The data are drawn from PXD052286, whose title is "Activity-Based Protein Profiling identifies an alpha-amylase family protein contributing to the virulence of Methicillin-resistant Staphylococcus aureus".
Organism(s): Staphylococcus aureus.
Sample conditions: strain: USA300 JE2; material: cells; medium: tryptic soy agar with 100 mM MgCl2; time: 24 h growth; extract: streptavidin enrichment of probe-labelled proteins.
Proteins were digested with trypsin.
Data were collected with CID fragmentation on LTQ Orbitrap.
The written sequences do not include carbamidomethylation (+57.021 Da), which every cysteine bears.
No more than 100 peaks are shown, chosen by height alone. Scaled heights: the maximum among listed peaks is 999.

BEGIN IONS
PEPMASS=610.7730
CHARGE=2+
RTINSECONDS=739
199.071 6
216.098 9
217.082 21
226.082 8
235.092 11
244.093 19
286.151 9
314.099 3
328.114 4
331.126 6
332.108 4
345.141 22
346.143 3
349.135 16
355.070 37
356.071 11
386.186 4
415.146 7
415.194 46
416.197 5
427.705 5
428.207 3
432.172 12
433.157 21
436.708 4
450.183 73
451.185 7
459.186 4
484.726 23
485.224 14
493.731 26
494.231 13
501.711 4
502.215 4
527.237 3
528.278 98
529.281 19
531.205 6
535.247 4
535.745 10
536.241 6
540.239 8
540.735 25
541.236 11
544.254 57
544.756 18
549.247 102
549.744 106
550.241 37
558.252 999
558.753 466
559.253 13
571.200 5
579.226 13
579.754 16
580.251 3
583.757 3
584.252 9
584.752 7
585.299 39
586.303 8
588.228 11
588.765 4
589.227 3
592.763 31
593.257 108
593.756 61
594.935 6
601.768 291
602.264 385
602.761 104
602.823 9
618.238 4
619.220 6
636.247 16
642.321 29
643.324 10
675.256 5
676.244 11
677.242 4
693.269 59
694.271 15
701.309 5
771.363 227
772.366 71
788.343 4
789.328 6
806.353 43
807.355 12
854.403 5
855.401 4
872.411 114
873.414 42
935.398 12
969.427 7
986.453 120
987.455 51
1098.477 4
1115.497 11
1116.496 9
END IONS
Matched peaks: internal TN = 216.098 | y2-H2O = 217.082 | internal NE-H2O = 226.082 | y2 = 235.092 | internal NE = 244.093 | b2 = 286.151 | y3-H2O = 331.126 | y3-NH3 = 332.108 | internal ETN = 345.141 | internal ETN isotope = 346.143 | y3 = 349.135 | b7 2+ = 386.186 | b3 = 415.194 | b3 isotope = 416.197 | b8-H2O 2+ = 427.705 | b8-H2O 2+ isotope = 428.207 | y4-H2O = 432.172 | y4-NH3 = 433.157 | b8 2+ = 436.708 | y4 = 450.183 | y4 isotope = 451.185 | b9-H2O 2+ = 484.726 | b9-H2O 2+ isotope = 485.224 | b9 2+ = 493.731 | b9 2+ isotope = 494.231 | b4 = 528.278 | b4 isotope = 529.281 | b10-H2O 2+ = 549.247 | b10-NH3 2+ = 549.744 | b10-NH3 2+ isotope = 550.241 | b10 2+ = 558.252 | b10 2+ isotope = 558.753 | b10 2+ 2nd isotope = 559.253 | y5 = 579.226 | b5 = 585.299 | b5 isotope = 586.303 | parent-H2O 2+ = 601.768 | parent-NH3 2+ = 602.264 | parent-NH3 2+ isotope = 602.761 | y6-H2O = 618.238 | y6-NH3 = 619.220 | y6 = 636.247 | b6 = 642.321 | b6 isotope = 643.324 | y7-H2O = 675.256 | y7-NH3 = 676.244 | y7-NH3 isotope = 677.242 | y7 = 693.269 | y7 isotope = 694.271 | b7 = 771.363 | b7 isotope = 772.366 | y8-H2O = 788.343 | y8-NH3 = 789.328 | y8 = 806.353 | y8 isotope = 807.355 | b8-H2O = 854.403 | b8-H2O isotope = 855.401 | b8 = 872.411 | b8 isotope = 873.414 | y9 = 935.398 | b9-NH3 = 969.427 | b9 = 986.453 | b9 isotope = 987.455 | b10-NH3 = 1098.477 | b10 = 1115.497 | b10 isotope = 1116.496
First choice: REELGGETNES
Confidence: firm
Intensity explained: 89%
Backbone bonds with an ion: 9 of 10
Protein: Large ribosomal subunit protein uL16 (rplP, Q99S28)
Location: 134-144
Observed mass: 1219.531 Da